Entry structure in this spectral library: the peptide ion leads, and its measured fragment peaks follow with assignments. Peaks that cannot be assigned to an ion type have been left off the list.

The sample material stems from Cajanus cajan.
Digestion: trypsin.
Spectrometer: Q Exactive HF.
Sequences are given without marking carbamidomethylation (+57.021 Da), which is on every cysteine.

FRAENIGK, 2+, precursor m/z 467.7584
[130.086, 22] y1-NH3
[147.113, 17] y1
[186.124, 14] y2-H2O
[187.108, 8] y2-NH3
[204.134, 37] y2
[287.151, 12] b2-NH3
[504.258, 17] b4
[601.273, 8] b5-NH3
[618.300, 100] b5
[703.389, 63] a6
[731.383, 11] b6
[760.412, 10] a7
[788.405, 21] b7
ID confidence: confident, 99%